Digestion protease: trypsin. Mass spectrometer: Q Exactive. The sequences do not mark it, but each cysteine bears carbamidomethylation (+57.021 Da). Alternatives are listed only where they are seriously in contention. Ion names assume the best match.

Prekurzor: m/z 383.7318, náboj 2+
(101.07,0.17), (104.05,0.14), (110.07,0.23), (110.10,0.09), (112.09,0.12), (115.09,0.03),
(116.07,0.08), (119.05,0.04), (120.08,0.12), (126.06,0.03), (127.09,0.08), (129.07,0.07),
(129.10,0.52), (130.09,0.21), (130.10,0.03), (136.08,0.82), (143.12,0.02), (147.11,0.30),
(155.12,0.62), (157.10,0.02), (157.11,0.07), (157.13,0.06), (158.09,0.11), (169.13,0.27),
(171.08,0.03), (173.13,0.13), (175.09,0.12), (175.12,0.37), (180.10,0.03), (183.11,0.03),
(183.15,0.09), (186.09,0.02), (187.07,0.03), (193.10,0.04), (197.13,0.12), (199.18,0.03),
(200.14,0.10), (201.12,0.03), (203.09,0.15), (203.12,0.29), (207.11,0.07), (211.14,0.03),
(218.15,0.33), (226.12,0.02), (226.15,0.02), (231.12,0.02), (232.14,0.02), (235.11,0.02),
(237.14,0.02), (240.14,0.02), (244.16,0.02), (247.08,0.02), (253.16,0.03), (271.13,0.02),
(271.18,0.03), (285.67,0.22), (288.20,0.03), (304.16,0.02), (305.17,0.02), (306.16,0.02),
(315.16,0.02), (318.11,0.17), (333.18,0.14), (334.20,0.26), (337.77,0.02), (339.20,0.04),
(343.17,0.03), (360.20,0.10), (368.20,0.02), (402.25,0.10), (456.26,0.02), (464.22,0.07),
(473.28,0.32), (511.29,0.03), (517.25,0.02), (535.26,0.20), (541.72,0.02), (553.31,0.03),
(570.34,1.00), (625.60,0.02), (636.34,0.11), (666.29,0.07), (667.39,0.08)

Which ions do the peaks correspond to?
y1 +R 175.12, y2 +G 232.14, y3 +Q 360.20, y4 +L 473.28, y5 +P 570.34, y5²⁺ 285.67, y6 +P 667.39, y6²⁺ 334.20, b2 +VP 197.13, y1-H2O 157.11, y1-NH3 158.09, y3-NH3 343.17, y4-NH3 456.26, y5-NH3 553.31, a2 169.13, int(PLQ) 339.20, immonium Q 101.07, immonium R-NH3 112.09

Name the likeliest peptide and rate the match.
VPPLQGR
ID confidence: very high, 99%

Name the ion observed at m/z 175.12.
m/z 175.12 is identified as y1, representing the last residue (R), charge 1+.